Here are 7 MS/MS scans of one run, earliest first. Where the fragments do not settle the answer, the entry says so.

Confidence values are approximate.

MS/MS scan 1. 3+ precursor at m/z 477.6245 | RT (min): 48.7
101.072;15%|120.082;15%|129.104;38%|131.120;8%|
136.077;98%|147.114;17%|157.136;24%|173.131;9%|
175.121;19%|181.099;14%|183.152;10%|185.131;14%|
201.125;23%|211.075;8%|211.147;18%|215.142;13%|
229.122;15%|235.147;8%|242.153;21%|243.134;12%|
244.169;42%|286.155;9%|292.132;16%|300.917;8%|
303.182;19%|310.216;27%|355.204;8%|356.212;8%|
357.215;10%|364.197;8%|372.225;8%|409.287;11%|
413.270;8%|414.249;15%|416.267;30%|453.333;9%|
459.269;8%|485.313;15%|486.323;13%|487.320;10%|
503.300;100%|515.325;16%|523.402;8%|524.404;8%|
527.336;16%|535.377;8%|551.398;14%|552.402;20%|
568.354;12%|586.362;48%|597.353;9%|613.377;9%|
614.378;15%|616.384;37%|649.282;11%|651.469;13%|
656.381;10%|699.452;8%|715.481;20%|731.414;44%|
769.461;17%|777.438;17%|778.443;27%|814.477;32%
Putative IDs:
1. KTLTAALDLSLQR as its M+1 isotope, probability 99%
Share of listed intensity explained: 33%; Bonds covered: 8 of 12; Neutral mass: 1429.852 Da (M+1 peak)
Peaks accounted for:
101.072;15% [imm Q]|120.082;15% [?]|129.104;38% [?]|131.120;8% [?]|
136.077;98% [?]|147.114;17% [?]|157.136;24% [?]|173.131;9% [?]|
175.121;19% [y1]|181.099;14% [?]|183.152;10% [?]|185.131;14% [?]|
201.125;23% [?]|211.075;8% [?]|211.147;18% [?]|215.142;13% [?]|
229.122;15% [?]|235.147;8% [?]|242.153;21% [?]|243.134;12% [?]|
244.169;42% [?]|286.155;9% [y2-NH3]|292.132;16% [?]|300.917;8% [?]|
303.182;19% [y2]|310.216;27% [?]|355.204;8% [?]|356.212;8% [?]|
357.215;10% [int(LTAA)]|364.197;8% [?]|372.225;8% [?]|409.287;11% [?]|
413.270;8% [?]|414.249;15% [?]|416.267;30% [y3]|453.333;9% [?]|
459.269;8% [?]|485.313;15% [?]|486.323;13% [?]|487.320;10% [?]|
503.300;100% [y4]|515.325;16% [b5]|523.402;8% [?]|524.404;8% [?]|
527.336;16% [?]|535.377;8% [?]|551.398;14% [?]|552.402;20% [?]|
568.354;12% [b6-H2O]|586.362;48% [b6]|597.353;9% [?]|613.377;9% [?]|
614.378;15% [?]|616.384;37% [y5]|649.282;11% [?]|651.469;13% [?]|
656.381;10% [?]|699.452;8% [b7]|715.481;20% [?]|731.414;44% [y6]|
769.461;17% [?]|777.438;17% [?]|778.443;27% [?]|814.477;32% [b8]

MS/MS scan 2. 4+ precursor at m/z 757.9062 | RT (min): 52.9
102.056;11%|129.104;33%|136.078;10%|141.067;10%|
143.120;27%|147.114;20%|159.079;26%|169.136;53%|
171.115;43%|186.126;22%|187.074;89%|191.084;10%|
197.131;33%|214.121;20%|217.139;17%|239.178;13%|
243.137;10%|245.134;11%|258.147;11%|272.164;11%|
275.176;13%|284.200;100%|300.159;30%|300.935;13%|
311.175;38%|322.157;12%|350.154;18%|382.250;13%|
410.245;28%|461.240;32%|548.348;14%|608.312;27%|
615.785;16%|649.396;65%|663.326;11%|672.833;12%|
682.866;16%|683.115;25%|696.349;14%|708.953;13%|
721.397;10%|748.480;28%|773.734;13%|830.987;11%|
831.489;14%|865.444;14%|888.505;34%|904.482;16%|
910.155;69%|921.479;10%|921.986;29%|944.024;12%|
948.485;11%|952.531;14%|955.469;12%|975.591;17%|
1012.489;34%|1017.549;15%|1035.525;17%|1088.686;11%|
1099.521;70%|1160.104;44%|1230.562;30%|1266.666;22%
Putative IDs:
1. GELPVNVGNDEQDEDTKVINLVTTATKK as its M+1 isotope, probability 90%
Share of listed intensity explained: 45%; Bonds covered: 13 of 27; Neutral mass: 3027.596 Da (M+1 peak)
Peaks accounted for:
102.056;11% [imm E]|129.104;33% [y1-H2O]|136.078;10% [?]|141.067;10% [?]|
143.120;27% [?]|147.114;20% [y1]|159.079;26% [a2]|169.136;53% [?]|
171.115;43% [?]|186.126;22% [?]|187.074;89% [b2]|191.084;10% [?]|
197.131;33% [?]|214.121;20% [?]|217.139;17% [y6³⁺]|239.178;13% [?]|
243.137;10% [?]|245.134;11% [?]|258.147;11% [?]|272.164;11% [a3]|
275.176;13% [?]|284.200;100% [?]|300.159;30% [b3]|300.935;13% [?]|
311.175;38% [int(PVN)]|322.157;12% [?]|350.154;18% [?]|382.250;13% [?]|
410.245;28% [int(PVNV)]|461.240;32% [?]|548.348;14% [y5]|608.312;27% [?]|
615.785;16% [?]|649.396;65% [y6]|663.326;11% [?]|672.833;12% [?]|
682.866;16% [y25⁴⁺]|683.115;25% [y25⁴⁺ iso1]|696.349;14% [?]|708.953;13% [y13²⁺]|
721.397;10% [?]|748.480;28% [?]|773.734;13% [y21³⁺]|830.987;11% [y15²⁺]|
831.489;14% [y15²⁺ iso1]|865.444;14% [?]|888.505;34% [y16²⁺]|904.482;16% [?]|
910.155;69% [y25³⁺]|921.479;10% [?]|921.986;29% [?]|944.024;12% [y17-NH3²⁺]|
948.485;11% [?]|952.531;14% [y17²⁺]|955.469;12% [?]|975.591;17% [y9]|
1012.489;34% [?]|1017.549;15% [?]|1035.525;17% [?]|1088.686;11% [y10]|
1099.521;70% [?]|1160.104;44% [y21²⁺]|1230.562;30% [?]|1266.666;22% [y23²⁺]

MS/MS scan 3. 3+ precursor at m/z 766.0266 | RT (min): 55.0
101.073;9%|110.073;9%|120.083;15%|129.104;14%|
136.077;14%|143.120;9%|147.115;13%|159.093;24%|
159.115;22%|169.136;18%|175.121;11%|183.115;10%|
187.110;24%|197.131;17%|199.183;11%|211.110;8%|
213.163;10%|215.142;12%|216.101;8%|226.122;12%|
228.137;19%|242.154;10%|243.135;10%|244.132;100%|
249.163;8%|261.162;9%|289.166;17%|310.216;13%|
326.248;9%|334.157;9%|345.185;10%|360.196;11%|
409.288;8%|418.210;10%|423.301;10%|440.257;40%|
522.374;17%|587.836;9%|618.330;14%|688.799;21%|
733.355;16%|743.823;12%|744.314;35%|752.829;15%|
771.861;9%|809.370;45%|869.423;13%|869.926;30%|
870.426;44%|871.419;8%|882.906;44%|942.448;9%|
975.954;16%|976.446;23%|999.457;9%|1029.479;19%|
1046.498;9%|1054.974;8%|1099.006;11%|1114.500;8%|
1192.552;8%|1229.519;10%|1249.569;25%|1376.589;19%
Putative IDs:
1. VSGTWFLQFDDEHDTVENR as its M+1 isotope, probability 99%
Share of listed intensity explained: 53%; Bonds covered: 15 of 18; Neutral mass: 2295.058 Da (M+1 peak)
Peaks accounted for:
101.073;9% [imm Q]|110.073;9% [imm H]|120.083;15% [imm F]|129.104;14% [?]|
136.077;14% [?]|143.120;9% [?]|147.115;13% [?]|159.093;24% [imm W]|
159.115;22% [a2]|169.136;18% [?]|175.121;11% [y1]|183.115;10% [?]|
187.110;24% [b2]|197.131;17% [?]|199.183;11% [?]|211.110;8% [?]|
213.163;10% [?]|215.142;12% [?]|216.101;8% [?]|226.122;12% [b3-H2O]|
228.137;19% [?]|242.154;10% [int(LQ)]|243.135;10% [?]|244.132;100% [b3]|
249.163;8% [?]|261.162;9% [int(FL)]|289.166;17% [y2]|310.216;13% [?]|
326.248;9% [?]|334.157;9% [int(WF)]|345.185;10% [b4]|360.196;11% [?]|
409.288;8% [?]|418.210;10% [y3]|423.301;10% [?]|440.257;40% [?]|
522.374;17% [?]|587.836;9% [?]|618.330;14% [y5]|688.799;21% [y11²⁺]|
733.355;16% [y6]|743.823;12% [y12-H2O²⁺]|744.314;35% [y12-NH3²⁺]|752.829;15% [y12²⁺]|
771.861;9% [?]|809.370;45% [y13²⁺]|869.423;13% [?]|869.926;30% [?]|
870.426;44% [?]|871.419;8% [?]|882.906;44% [y14²⁺]|942.448;9% [?]|
975.954;16% [y15²⁺]|976.446;23% [?]|999.457;9% [y8]|1029.479;19% [?]|
1046.498;9% [?]|1054.974;8% [y17²⁺]|1099.006;11% [?]|1114.500;8% [y9]|
1192.552;8% [?]|1229.519;10% [y10]|1249.569;25% [?]|1376.589;19% [y11]

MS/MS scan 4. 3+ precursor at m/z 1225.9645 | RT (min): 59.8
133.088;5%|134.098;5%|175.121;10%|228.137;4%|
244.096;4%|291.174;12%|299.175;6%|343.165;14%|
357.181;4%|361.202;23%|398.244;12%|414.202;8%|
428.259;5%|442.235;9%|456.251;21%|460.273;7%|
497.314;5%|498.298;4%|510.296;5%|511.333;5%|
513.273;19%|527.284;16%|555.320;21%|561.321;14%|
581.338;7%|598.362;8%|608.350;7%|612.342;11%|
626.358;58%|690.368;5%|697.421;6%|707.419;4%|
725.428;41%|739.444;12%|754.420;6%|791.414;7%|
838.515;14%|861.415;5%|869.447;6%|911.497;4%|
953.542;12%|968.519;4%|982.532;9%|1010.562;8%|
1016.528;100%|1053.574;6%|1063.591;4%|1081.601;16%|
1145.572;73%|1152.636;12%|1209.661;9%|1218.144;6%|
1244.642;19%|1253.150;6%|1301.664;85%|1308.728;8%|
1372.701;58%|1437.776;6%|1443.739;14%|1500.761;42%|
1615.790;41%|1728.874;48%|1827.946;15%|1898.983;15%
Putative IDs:
1. RLGLGEDVIGAATALTDESDQDLNDM[Oxidation]IIDLVTQR as its M+2 isotope, probability 50%
2. RLGLGEVDIGAATALTDESDQDLNDM[Oxidation]IIDLVTQR as its M+2 isotope, probability 5%
3. something unlisted, probability 45%
Neutral mass: 3674.872 Da (M+2 peak)
Peaks accounted for under the best match:
133.088;5% [?]|134.098;5% [?]|175.121;10% [y1]|228.137;4% [?]|
244.096;4% [?]|291.174;12% [?]|299.175;6% [?]|343.165;14% [?]|
357.181;4% [?]|361.202;23% [?]|398.244;12% [?]|414.202;8% [?]|
428.259;5% [?]|442.235;9% [?]|456.251;21% [?]|460.273;7% [?]|
497.314;5% [b5]|498.298;4% [?]|510.296;5% [?]|511.333;5% [?]|
513.273;19% [?]|527.284;16% [?]|555.320;21% [?]|561.321;14% [?]|
581.338;7% [?]|598.362;8% [y5-H2O]|608.350;7% [b6-H2O]|612.342;11% [?]|
626.358;58% [b6]|690.368;5% [?]|697.421;6% [?]|707.419;4% [?]|
725.428;41% [?]|739.444;12% [?]|754.420;6% [?]|791.414;7% [?]|
838.515;14% [?]|861.415;5% [?]|869.447;6% [?]|911.497;4% [?]|
953.542;12% [b9]|968.519;4% [?]|982.532;9% [?]|1010.562;8% [b10]|
1016.528;100% [?]|1053.574;6% [?]|1063.591;4% [b11-H2O]|1081.601;16% [b11]|
1145.572;73% [?]|1152.636;12% [b12]|1209.661;9% [?]|1218.144;6% [?]|
1244.642;19% [?]|1253.150;6% [?]|1301.664;85% [?]|1308.728;8% [?]|
1372.701;58% [?]|1437.776;6% [?]|1443.739;14% [?]|1500.761;42% [?]|
1615.790;41% [?]|1728.874;48% [?]|1827.946;15% [?]|1898.983;15% [?]

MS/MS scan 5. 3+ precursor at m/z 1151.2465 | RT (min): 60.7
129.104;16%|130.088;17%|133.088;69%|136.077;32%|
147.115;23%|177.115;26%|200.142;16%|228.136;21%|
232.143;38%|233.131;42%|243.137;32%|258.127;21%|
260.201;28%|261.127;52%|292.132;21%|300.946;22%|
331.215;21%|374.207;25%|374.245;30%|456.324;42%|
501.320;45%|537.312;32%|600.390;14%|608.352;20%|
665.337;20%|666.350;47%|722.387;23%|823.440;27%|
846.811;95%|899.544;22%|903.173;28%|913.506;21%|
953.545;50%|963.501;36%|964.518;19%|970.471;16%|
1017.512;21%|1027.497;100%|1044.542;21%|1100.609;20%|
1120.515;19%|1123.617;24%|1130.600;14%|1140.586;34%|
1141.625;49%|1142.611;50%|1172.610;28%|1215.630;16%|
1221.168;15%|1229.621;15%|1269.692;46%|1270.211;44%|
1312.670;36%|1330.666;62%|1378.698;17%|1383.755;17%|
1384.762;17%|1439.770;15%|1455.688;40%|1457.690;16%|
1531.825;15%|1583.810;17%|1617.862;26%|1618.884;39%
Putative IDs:
1. MVATLLHFMQGTPYIYQGEEIGM[Oxidation]TNAYNLK as its M+2 isotope, probability 98%
Share of listed intensity explained: 36%; Bonds covered: 16 of 29; Neutral mass: 3450.718 Da (M+2 peak)
Peaks accounted for:
129.104;16% [y1-H2O]|130.088;17% [y1-NH3]|133.088;69% [?]|136.077;32% [imm Y]|
147.115;23% [y1]|177.115;26% [?]|200.142;16% [?]|228.136;21% [?]|
232.143;38% [?]|233.131;42% [?]|243.137;32% [?]|258.127;21% [?]|
260.201;28% [y2]|261.127;52% [?]|292.132;21% [?]|300.946;22% [?]|
331.215;21% [?]|374.207;25% [?]|374.245;30% [y3]|456.324;42% [?]|
501.320;45% [?]|537.312;32% [y4]|600.390;14% [?]|608.352;20% [y5]|
665.337;20% [int(PYIYQ)]|666.350;47% [?]|722.387;23% [y6]|823.440;27% [y7]|
846.811;95% [?]|899.544;22% [?]|903.173;28% [?]|913.506;21% [b8]|
953.545;50% [?]|963.501;36% [y9-CH4SO]|964.518;19% [?]|970.471;16% [y8]|
1017.512;21% [b18-H2O²⁺]|1027.497;100% [y9]|1044.542;21% [b9]|1100.609;20% [?]|
1120.515;19% [?]|1123.617;24% [?]|1130.600;14% [?]|1140.586;34% [y10]|
1141.625;49% [?]|1142.611;50% [?]|1172.610;28% [b10]|1215.630;16% [?]|
1221.168;15% [?]|1229.621;15% [b11]|1269.692;46% [?]|1270.211;44% [?]|
1312.670;36% [b12-H2O]|1330.666;62% [b12]|1378.698;17% [?]|1383.755;17% [?]|
1384.762;17% [?]|1439.770;15% [?]|1455.688;40% [y13]|1457.690;16% [?]|
1531.825;15% [?]|1583.810;17% [?]|1617.862;26% [?]|1618.884;39% [?]

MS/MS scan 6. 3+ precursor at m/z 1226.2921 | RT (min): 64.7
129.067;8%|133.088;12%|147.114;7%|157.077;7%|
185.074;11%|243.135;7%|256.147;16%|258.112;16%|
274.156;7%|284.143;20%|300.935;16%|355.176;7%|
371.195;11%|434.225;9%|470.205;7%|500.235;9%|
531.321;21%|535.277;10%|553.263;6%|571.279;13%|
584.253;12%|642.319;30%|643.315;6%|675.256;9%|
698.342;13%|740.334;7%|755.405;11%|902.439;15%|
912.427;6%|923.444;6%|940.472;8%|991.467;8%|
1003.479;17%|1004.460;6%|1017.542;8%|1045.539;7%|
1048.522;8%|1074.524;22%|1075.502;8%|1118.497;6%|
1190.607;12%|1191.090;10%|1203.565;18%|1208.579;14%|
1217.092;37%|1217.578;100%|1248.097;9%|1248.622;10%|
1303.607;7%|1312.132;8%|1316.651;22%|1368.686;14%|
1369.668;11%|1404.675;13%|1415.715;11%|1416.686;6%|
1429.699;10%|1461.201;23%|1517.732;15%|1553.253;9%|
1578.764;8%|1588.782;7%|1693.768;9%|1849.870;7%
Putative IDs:
1. GAELEAAINALQDGEVLM[Oxidation]VENTRFEDVVDGVEVK as its M+1 isotope, probability 90%
Share of listed intensity explained: 32%; Bonds covered: 15 of 33; Neutral mass: 3675.854 Da (M+1 peak)
Peaks accounted for:
129.067;8% [b2]|133.088;12% [?]|147.114;7% [y1]|157.077;7% [?]|
185.074;11% [?]|243.135;7% [?]|256.147;16% [?]|258.112;16% [b3]|
274.156;7% [?]|284.143;20% [?]|300.935;16% [?]|355.176;7% [?]|
371.195;11% [b4]|434.225;9% [?]|470.205;7% [?]|500.235;9% [b5]|
531.321;21% [y5]|535.277;10% [?]|553.263;6% [b6-H2O]|571.279;13% [b6]|
584.253;12% [?]|642.319;30% [b7]|643.315;6% [?]|675.256;9% [?]|
698.342;13% [?]|740.334;7% [?]|755.405;11% [b8]|902.439;15% [?]|
912.427;6% [?]|923.444;6% [b10-NH3]|940.472;8% [b10]|991.467;8% [y17²⁺]|
1003.479;17% [?]|1004.460;6% [?]|1017.542;8% [?]|1045.539;7% [?]|
1048.522;8% [?]|1074.524;22% [?]|1075.502;8% [?]|1118.497;6% [?]|
1190.607;12% [y21²⁺]|1191.090;10% [?]|1203.565;18% [?]|1208.579;14% [?]|
1217.092;37% [?]|1217.578;100% [?]|1248.097;9% [y22²⁺]|1248.622;10% [?]|
1303.607;7% [y23-NH3²⁺]|1312.132;8% [y23²⁺]|1316.651;22% [?]|1368.686;14% [y24²⁺]|
1369.668;11% [?]|1404.675;13% [?]|1415.715;11% [?]|1416.686;6% [b26²⁺]|
1429.699;10% [?]|1461.201;23% [y26²⁺]|1517.732;15% [y27²⁺]|1553.253;9% [y28²⁺]|
1578.764;8% [?]|1588.782;7% [y29²⁺]|1693.768;9% [?]|1849.870;7% [?]

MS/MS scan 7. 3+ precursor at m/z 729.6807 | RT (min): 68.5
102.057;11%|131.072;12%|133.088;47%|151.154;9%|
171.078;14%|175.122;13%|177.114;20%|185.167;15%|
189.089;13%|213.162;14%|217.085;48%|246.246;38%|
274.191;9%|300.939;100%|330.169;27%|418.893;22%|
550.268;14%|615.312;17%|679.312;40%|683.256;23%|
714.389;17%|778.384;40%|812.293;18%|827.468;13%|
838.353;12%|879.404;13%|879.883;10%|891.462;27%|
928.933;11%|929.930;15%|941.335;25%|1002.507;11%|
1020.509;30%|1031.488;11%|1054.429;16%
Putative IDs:
1. TDLVDDEELIELVEM[Oxidation]EVR with an aluminium ion in place of three protons (+23.958 Da) (unlocalised), probability 90%
Neutral mass: 2186.020 Da
Peaks accounted for:
102.057;11% [imm E]|131.072;12% [?]|133.088;47% [?]|151.154;9% [?]|
171.078;14% [?]|175.122;13% [y1]|177.114;20% [?]|185.167;15% [int(LV-CO)]|
189.089;13% [a2]|213.162;14% [int(LV)]|217.085;48% [b2]|246.246;38% [?]|
274.191;9% [y2]|300.939;100% [?]|330.169;27% [b3]|418.893;22% [?]|
550.268;14% [y4]|615.312;17% [y5-CH4SO]|679.312;40% [y5]|683.256;23% [b6]|
714.389;17% [y6-CH4SO]|778.384;40% [y6]|812.293;18% [b7]|827.468;13% [y7-CH4SO]|
838.353;12% [?]|879.404;13% [?]|879.883;10% [y14²⁺]|891.462;27% [y7]|
928.933;11% [?]|929.930;15% [?]|941.335;25% [b8]|1002.507;11% [y8-H2O]|
1020.509;30% [y8]|1031.488;11% [?]|1054.429;16% [b9]

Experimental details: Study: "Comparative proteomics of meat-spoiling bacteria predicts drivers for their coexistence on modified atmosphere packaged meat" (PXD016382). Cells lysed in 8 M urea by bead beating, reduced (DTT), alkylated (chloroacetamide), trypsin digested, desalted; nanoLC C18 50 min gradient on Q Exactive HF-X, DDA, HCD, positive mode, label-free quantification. Digestion: trypsin. These are HCD spectra acquired on Q Exactive HF-X.